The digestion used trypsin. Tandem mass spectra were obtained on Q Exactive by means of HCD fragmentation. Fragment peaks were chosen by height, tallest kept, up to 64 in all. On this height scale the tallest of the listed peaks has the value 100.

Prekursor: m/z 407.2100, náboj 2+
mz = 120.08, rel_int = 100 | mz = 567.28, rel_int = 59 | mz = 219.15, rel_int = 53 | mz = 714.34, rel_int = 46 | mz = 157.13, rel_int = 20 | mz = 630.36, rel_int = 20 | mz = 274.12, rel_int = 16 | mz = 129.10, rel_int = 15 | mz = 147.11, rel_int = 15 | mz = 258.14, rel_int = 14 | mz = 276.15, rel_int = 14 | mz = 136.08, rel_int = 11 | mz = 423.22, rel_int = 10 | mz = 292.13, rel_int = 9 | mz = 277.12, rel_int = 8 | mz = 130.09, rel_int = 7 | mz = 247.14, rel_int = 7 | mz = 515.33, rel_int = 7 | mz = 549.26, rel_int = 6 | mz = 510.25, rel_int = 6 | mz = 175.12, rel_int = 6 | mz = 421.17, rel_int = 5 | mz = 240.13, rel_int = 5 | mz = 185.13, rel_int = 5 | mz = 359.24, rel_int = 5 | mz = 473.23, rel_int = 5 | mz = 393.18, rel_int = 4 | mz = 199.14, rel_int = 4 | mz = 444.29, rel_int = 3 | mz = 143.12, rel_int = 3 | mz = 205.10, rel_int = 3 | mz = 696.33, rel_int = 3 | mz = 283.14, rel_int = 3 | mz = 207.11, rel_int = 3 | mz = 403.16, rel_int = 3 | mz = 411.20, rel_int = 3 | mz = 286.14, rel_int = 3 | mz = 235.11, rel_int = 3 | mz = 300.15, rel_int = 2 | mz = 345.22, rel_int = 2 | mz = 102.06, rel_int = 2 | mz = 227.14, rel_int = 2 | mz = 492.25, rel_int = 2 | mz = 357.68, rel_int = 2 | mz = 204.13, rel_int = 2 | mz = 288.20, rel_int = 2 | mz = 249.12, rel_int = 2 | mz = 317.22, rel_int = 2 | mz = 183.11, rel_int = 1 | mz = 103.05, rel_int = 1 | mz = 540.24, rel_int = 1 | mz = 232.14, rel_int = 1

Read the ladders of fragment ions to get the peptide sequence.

The precursor m/z of 407.2100 at charge 2+ translates to a neutral mass of 812.405 Da.

The y ladder begins at 19.018 (water plus a proton) and is read from the C-terminus:
y1 147.11: +128.09 = K
y2 276.15: +129.04 = E
y3 423.22: +147.07 = F
y4 510.25: +87.03 = S
y5 567.28: +57.03 = G
y6 714.34: +147.06 = F
From the last y ion to the whole peptide (MH+): 99.07 = V

Match = VFGSFEK, mass (calc.) = 812.407 Da.

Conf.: 99%
Fragment ions: y1 147.11 | y2 276.15 | y3 423.22 | y4 510.25 | y5 567.28 | y6 714.34 | y6²⁺ 357.68 | b2 247.14 | y1-H2O 129.10 | y1-NH3 130.09 | y2-H2O 258.14 | y4-H2O 492.25 | y5-H2O 549.26 | y6-H2O 696.33 | a2 219.15 | internal-FG 205.10 | internal-SF-CO 207.11 | internal-SF 235.11 | internal-FE-CO 249.12 | internal-FGS-H2O 274.12 | internal-FE 277.12 | internal-FGS 292.13 | internal-GSFE 421.17 | imm(E) 102.06 | imm(F) 120.08